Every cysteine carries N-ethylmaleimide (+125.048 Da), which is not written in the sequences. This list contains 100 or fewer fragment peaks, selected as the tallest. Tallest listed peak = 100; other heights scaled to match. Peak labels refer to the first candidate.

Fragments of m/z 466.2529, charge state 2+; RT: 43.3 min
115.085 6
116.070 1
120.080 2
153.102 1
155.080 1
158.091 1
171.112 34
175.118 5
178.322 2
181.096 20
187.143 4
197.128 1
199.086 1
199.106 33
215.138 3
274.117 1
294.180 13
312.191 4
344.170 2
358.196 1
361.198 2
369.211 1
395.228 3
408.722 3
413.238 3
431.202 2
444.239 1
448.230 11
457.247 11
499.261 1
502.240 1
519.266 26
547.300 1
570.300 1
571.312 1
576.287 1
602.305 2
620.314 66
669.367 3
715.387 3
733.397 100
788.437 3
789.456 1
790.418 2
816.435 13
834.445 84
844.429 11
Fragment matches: 158.091 (y(1)-NH3), 171.112 (a(2)), 175.118 (y(1)), 181.096 (b(2)-H2O), 187.143 (internal-TL-CO), 197.128 (internal-TL-H2O), 199.106 (b(2)), 215.138 (internal-TL), 274.117 (internal-SW), 294.180 (b(3)-H2O), 312.191 (b(3)), 344.170 (y(2)-NH3), 358.196 (y(6)-H2O^2), 361.198 (y(2)), 395.228 (b(4)-H2O), 408.722 (y(7)-H2O^2), 413.238 (b(4)), 431.202 (y(3)-NH3), 448.230 (y(3)), 457.247 (prec-H2O^2), 502.240 (y(4)-NH3), 519.266 (y(4)), 571.312 (b(6)), 602.305 (y(5)-H2O), 620.314 (y(5)), 715.387 (y(6)-H2O), 733.397 (y(6)), 816.435 (y(7)-H2O), 834.445 (y(7))
First choice: PTLTASWR
Reliability: near certain, 99%
Alternative assignments: none
Mods: none; Elemental formula: C42H66N12O12; Cleavages seen: 7 of 7; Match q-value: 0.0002; Order not fixed by the main ion series: none

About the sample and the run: The study covers Yarrowia lipolytica and Rhodotorula toruloides. The sample: strain: IFO0880; material: cells; method: label-free data-dependent acquisition, Orbitrap Fusion Lumos. Digestion protease: trypsin. Fragment ions were generated by HCD.